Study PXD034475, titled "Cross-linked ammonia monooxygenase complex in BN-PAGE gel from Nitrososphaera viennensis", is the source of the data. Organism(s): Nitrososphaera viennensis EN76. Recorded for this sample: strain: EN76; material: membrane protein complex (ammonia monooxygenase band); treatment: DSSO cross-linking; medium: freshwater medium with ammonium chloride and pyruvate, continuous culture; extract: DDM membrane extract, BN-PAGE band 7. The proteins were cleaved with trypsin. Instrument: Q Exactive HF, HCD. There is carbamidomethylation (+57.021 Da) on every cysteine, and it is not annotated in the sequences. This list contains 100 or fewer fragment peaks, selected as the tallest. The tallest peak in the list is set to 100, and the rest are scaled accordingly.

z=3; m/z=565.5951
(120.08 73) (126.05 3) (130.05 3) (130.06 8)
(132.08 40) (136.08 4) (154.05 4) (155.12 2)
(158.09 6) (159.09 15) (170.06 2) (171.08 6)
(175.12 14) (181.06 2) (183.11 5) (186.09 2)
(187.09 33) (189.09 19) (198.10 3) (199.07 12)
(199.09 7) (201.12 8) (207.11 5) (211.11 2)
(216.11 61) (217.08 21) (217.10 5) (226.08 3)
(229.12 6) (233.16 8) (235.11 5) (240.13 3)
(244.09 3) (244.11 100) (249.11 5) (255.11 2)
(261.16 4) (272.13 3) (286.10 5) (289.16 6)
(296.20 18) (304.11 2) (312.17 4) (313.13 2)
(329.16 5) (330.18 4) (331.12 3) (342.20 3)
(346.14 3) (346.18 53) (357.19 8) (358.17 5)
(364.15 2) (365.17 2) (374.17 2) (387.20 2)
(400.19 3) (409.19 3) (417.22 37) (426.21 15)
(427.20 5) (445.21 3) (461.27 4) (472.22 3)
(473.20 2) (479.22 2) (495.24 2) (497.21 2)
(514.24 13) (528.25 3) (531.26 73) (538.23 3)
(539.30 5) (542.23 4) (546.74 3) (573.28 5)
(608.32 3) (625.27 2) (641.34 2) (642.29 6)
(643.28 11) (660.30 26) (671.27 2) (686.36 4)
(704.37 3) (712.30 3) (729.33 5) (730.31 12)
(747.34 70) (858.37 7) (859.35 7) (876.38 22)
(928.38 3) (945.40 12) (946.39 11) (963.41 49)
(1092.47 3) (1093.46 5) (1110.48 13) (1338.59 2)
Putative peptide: GWLS(fo)LFSESENAGNR [likely, 80%]
Precursor neutral mass: 1693.763 Da
Assignments: 120.08 = F immonium, 158.09 = y1-NH3, 159.09 = W immonium, 175.12 = y1, 186.09 = internal NA, 189.09 = internal SE-CO, 199.07 = internal SE-H2O, 201.12 = internal LS(fo)-CO, 207.11 = internal FS-CO, 211.11 = internal LS(fo)-H2O, 216.11 = a2, 217.08 = internal SE, 217.10 = internal FS-H2O, 226.08 = internal EN-H2O, 229.12 = internal LS(fo), 233.16 = internal LF-CO, 235.11 = internal FS, 244.09 = internal EN, 244.11 = b2, 261.16 = internal LF, 272.13 = y2-NH3, 286.10 = internal SES-H2O, 289.16 = y2, 304.11 = internal SES, 329.16 = y3-NH3, 331.12 = internal SEN, 342.20 = internal LS(fo)L, 346.14 = internal FSE-H2O, 346.18 = y3, 357.19 = b3, 364.15 = internal FSE, 365.17 = y7-H2O++, 374.17 = y7++, 400.19 = y4-NH3, 417.22 = y4, 472.22 = b4, 473.20 = y9-H2O++, 514.24 = y5-NH3, 531.26 = y5, 546.74 = y10-H2O++, 642.29 = y6-H2O, 643.28 = y6-NH3, 660.30 = y6, 729.33 = y7-H2O, 730.31 = y7-NH3, 747.34 = y7, 858.37 = y8-H2O, 859.35 = y8-NH3, 876.38 = y8, 945.40 = y9-H2O, 946.39 = y9-NH3, 963.41 = y9, 1092.47 = y10-H2O, 1093.46 = y10-NH3, 1110.48 = y10, 1338.59 = y12